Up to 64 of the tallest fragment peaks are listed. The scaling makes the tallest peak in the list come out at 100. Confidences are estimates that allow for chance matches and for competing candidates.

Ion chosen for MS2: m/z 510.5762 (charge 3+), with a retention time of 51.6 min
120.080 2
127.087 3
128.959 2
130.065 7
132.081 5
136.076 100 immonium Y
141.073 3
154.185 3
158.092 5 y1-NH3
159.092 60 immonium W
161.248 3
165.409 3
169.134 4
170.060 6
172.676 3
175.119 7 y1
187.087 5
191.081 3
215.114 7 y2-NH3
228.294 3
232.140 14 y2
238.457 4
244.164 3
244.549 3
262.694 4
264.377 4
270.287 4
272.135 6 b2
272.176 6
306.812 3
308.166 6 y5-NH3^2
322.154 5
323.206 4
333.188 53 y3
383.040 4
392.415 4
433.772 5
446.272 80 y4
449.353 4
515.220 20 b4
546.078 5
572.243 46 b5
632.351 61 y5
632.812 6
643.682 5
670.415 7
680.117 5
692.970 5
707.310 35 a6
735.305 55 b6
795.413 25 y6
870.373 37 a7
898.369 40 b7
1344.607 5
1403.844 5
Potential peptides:
#1 RDQDGYYWITGR: almost certain
Calculated monoisotopic mass: 1528.7059 Da; Explained intensity: 81%; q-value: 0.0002; Taxon: Candidatus Thiodictyon; Residues whose order the peaks leave open: R1-D2, Q3-D4

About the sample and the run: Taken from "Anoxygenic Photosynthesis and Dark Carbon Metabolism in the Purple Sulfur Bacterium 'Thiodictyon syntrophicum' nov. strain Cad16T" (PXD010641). The origin of the sample is Candidatus Thiodictyon syntrophicum str. Cad16. Sample conditions: strain: Cad16T; genome: GCA_002813775.1; material: cells from in situ dialysis bag culture; medium: autotrophic Pfennig's medium II; setting: Lake Cadagno chemocline, in situ. Proteins were proteolysed with trypsin. Setup: Q Exactive, HCD.